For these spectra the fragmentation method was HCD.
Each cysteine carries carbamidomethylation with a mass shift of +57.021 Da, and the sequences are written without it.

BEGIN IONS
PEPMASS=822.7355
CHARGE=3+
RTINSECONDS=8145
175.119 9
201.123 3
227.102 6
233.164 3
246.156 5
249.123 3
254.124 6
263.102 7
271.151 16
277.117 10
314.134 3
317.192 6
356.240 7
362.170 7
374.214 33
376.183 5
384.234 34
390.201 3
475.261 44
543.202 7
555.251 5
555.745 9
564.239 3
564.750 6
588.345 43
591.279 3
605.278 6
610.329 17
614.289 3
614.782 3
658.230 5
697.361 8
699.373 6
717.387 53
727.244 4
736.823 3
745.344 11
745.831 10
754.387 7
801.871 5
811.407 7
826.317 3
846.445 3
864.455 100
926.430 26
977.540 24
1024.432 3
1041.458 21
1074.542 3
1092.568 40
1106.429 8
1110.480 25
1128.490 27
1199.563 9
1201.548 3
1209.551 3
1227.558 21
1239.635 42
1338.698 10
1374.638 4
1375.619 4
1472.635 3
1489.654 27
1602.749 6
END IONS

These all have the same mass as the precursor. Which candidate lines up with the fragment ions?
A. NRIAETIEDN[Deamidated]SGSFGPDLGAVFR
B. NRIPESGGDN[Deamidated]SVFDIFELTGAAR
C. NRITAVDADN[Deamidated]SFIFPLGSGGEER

Candidate B, NRIPESGGDN[Deamidated]SVFDIFELTGAAR. Count the b and y ions that match: 3 for A, 28 for B and 3 for C.

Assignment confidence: secure, 99%
Fragment assignments:
864.455 y8
717.387 y7
475.261 y5
588.345 y6
1239.635 y11
1092.568 y10
384.234 b3
374.214 y4
1489.654 b14
1128.490 b11
926.430 b9
1110.480 b11-H2O
977.540 y9
1041.458 b10
1227.558 b12
610.329 b5
271.151 b2
1338.698 y12
277.117 int(FE)
1199.563 a12
555.745 b11-H2O++
175.119 y1
697.361 b6
811.407 b8
362.170 int(VFD)
754.387 b7
263.102 int(FD)
356.240 a3
543.202 int(PESGGD)
254.124 b2-NH3
564.750 b11++
605.278 b12-H2O++
1602.749 b15
699.373 y7-H2O
317.192 y3
227.102 int(PE)
246.156 y2
801.871 b15++
376.183 int(FDI)
1374.638 b13
1024.432 b10-NH3
1209.551 b12-H2O
1472.635 b14-NH3
249.123 int(FE-CO)
614.289 b12++
314.134 int(PES)
846.445 y8-H2O
736.823 b14-NH3++
390.201 int(IFE)